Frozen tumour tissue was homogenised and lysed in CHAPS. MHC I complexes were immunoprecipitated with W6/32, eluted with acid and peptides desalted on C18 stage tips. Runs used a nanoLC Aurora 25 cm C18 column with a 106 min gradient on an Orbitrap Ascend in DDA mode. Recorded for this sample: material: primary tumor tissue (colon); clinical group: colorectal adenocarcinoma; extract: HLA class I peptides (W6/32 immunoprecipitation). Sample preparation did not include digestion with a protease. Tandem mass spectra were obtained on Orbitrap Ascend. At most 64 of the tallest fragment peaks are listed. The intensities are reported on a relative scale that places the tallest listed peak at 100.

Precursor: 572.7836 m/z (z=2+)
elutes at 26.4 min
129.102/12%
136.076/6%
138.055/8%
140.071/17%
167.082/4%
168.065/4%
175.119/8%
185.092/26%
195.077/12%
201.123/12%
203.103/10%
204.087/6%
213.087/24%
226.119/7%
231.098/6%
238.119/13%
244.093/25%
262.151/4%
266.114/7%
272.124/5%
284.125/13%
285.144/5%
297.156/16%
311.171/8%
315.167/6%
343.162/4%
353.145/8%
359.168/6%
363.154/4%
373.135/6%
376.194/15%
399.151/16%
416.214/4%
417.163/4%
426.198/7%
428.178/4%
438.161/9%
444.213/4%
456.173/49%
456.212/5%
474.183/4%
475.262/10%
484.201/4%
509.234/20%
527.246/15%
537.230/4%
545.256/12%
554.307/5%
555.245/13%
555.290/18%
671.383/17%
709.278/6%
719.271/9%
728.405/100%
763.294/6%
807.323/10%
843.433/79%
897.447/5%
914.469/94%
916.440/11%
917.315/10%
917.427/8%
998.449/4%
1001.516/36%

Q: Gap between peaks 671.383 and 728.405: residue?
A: Observed 57.022, residue mass 57.021, matched to glycine (G).

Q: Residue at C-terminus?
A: Arginine, R.

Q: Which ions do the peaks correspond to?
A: 175.119: y1 +R, 262.151: y2 +S, 376.194: y3 +N, 475.262: y4 +V, 671.383: y6 +VP, 728.405: y7 +G, 843.433: y8 +D, 914.469: y9 +A, 231.098: b2 +ET, 417.163: b4 +AD, 474.183: b5 +G, 359.168: y3-NH3, 554.307: y5-H2O, 555.290: y5-NH3, 897.447: y9-NH3, 213.087: b2-H2O, 284.125: b3-H2O, 399.151: b4-H2O, 456.173: b5-H2O, 555.245: b6-H2O, 203.103: a2, 244.093: int ADG, 272.124: int DGV, 311.171: int PVN, 343.162: int ADGV

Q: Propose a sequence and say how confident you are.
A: ETADGVPVNSR
Conf.: 99%
Not ruled out: none close

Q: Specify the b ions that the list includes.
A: b2, b4 and b5.